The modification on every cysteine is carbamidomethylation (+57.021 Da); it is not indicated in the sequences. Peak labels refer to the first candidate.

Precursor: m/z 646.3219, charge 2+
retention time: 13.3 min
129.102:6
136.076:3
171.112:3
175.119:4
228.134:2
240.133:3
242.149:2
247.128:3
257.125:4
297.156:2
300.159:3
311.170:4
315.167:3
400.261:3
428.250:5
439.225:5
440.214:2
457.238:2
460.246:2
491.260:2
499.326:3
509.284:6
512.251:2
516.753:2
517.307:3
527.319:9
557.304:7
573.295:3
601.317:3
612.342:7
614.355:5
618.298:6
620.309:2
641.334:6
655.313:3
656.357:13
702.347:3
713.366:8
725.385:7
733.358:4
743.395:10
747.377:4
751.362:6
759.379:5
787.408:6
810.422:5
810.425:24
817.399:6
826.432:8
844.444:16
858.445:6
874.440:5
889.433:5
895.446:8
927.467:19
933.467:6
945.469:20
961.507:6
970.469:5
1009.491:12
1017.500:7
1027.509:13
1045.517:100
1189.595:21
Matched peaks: {"247.128": "y_2", "428.250": "b_4", "527.319": "b_5", "656.357": "b_6", "743.395": "b_7", "844.444": "b_8", "1045.517": "b_11", "311.170": "b_3-H2O", "725.385": "b_7-H2O", "826.432": "b_8-H2O", "457.238": "b_9-H2O++", "1027.509": "b_11-H2O", "499.326": "a_5", "171.112": "int GL", "228.134": "int GGL", "315.167": "int SGGL"}
Call: KAEVVESTSGGLD
Confidence: 99%
Mods: none; Precursor error: -0.8 ppm; Explained intensity: 41%; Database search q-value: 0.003; Precursor neutral mass: 1290.629 Da; Peptide ends: one end was not made by the enzyme; Residues whose order the peaks leave open: K1-V4, S9-G11, L12-D13

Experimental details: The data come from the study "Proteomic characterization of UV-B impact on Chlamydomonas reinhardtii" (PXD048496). Organism of origin: Chlamydomonas reinhardtii. Experimental condition: material: cells, membrane-enriched pellet; treatment: UV-B; time: 16 h; medium: High Salt Medium. Enzymatic digestion was performed using trypsin. Spectra from Q Exactive HF.